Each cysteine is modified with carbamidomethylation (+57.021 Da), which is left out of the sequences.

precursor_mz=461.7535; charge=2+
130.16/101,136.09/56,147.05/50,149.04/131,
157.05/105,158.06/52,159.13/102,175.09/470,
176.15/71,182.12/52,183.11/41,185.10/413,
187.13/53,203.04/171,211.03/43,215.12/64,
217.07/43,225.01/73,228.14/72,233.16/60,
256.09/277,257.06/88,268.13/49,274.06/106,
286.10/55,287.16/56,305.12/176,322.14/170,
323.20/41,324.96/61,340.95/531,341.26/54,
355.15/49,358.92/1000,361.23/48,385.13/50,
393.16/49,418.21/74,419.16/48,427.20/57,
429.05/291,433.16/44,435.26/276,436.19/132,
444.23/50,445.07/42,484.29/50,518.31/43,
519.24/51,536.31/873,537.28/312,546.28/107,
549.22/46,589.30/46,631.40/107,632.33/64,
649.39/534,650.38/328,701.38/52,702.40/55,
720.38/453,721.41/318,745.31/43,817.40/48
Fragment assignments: y2 +FR (322.14); y3 +L (435.26); y4 +T (536.31); y5 +L (649.39); y6 +A (720.38); b2 +DS (203.04); b3 +A (274.06); y1-H2O (157.05); y2-NH3 (305.12); y3-NH3 (418.21); y4-H2O (518.31); y4-NH3 (519.24); y5-H2O (631.40); y6-H2O (702.40); b2-H2O (185.10); b3-H2O (256.09); y1 or a2 (175.09); y4 iso1 (537.28)
Call: DSALTLFR
ID confidence: 99%
Elemental formula: C41H67N11O13
Calculated mass: 921.4920 Da
Error: +0.5 ppm
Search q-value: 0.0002
Source protein: branched-chain-amino-acid transaminase (Tery_0889, Q117N4)
Protein positions: 262-269
Precursor neutral mass: 921.492 Da
Order not shown by the fragments: D1-S2, F7-R8

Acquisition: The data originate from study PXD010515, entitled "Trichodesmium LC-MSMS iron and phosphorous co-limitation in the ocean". The analysed material came from Trichodesmium erythraeum IMS101. Sample details: strain: IMS101. The proteins had been digested by trypsin. Instrument = Orbitrap Fusion. Fragment tolerance: 0.5 m/z.